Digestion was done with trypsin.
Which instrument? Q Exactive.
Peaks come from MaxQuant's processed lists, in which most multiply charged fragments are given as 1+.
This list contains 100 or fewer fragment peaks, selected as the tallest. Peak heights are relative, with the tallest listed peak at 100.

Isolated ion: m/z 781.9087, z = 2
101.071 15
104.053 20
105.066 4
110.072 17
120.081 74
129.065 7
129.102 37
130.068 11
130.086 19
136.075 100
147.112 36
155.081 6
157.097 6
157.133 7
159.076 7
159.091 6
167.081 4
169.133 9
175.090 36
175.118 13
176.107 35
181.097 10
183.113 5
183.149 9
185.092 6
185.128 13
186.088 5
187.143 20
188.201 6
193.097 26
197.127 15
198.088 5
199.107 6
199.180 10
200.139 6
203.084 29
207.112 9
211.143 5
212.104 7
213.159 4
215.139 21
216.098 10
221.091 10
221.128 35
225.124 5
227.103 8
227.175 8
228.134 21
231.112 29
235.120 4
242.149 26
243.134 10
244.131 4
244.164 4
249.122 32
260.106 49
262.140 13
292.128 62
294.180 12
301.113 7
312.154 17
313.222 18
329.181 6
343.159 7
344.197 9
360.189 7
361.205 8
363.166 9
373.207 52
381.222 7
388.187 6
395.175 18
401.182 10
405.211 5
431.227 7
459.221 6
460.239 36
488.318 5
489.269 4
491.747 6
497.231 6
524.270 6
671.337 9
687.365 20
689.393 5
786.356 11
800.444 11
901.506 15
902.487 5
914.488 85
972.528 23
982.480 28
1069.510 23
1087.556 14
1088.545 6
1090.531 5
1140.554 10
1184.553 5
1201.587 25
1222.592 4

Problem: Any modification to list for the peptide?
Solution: None to report.

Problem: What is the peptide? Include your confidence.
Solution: FTINDATINLSPEK, almost certain

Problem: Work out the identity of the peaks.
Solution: {"120.08": "F immonium", "373.21": "y3", "129.10": "y1-18", "147.11": "y1", "460.24": "y4", "221.13": "a2", "249.12": "b2", "231.11": "b2-18", "1201.59": "y11", "972.53": "y9", "687.37": "y6", "130.09": "y1-17", "901.51": "y8", "1087.56": "y10", "800.44": "y7", "344.20": "b3-18", "343.16": "int(IND)", "301.11": "int(NDA)", "329.18": "int(TIN)", "459.22": "b4-17"}

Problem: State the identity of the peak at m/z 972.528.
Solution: Ion: y9. m/z: 972.528. Corresponds to the last 9 residues (ATINLSPEK), charge 1+.

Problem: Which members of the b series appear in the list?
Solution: b2.

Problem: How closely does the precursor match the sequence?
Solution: Error +2.6 ppm vs. calculated m/z 781.9067.

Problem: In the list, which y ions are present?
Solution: y1, y3, y4, y6, y7, y8, y9, y10 and y11.